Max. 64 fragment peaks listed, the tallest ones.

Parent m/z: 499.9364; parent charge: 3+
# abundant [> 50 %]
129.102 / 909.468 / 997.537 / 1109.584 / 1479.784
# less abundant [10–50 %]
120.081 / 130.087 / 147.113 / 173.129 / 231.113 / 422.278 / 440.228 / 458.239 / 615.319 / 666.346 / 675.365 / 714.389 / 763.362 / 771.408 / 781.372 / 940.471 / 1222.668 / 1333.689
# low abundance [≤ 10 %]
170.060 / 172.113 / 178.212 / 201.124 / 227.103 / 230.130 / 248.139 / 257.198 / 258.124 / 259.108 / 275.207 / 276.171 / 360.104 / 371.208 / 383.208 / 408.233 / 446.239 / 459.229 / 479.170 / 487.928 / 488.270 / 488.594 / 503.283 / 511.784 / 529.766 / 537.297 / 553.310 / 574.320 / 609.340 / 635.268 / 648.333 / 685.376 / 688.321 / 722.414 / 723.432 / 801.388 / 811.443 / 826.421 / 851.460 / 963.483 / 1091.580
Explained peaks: 120.08 is immonium F | 129.10 is y1-H2O+ | 130.09 is y1-NH3+ | 147.11 is y1+ | 173.13 is internal IS-CO | 201.12 is internal IS | 248.14 is a2+ | 257.20 is y2-H2O+ | 258.12 is b2-H2O+ | 259.11 is b2-NH3+ | 275.21 is y2+ | 276.17 is internal FK | 360.10 is internal DED | 371.21 is b3-H2O+ | 422.28 is y3+ | 458.24 is b4-H2O+ | 459.23 is b4-NH3+ | 511.78 is y8++ | 529.77 is b9-H2O++ | 648.33 is y5-H2O+ | 666.35 is y5+ | 685.38 is y11++ | 763.36 is y6-H2O+ | 781.37 is y6+ | 909.47 is y7+ | 1091.58 is y9-H2O+ | 1109.58 is y9+ | 1222.67 is y10+ | 1333.69 is b11-H2O+
Top hit: QFISIKDEDFKK [0.99]
Error: -0.1 ppm; Backbone bonds with an ion: 10 of 11; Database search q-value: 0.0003; From protein: Uncharacterized protein LOC113495271 (LOC113495271, A0A7E5VN28); Protein's organism: Trichoplusia ni; Residues the ladder does not order: E8-D9

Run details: Species listed for the study: Spodoptera frugiperda and Trichoplusia ni. Enzyme: trypsin. The peak lists were processed by MaxQuant, which moves fragments of known charge to their 1+ m/z.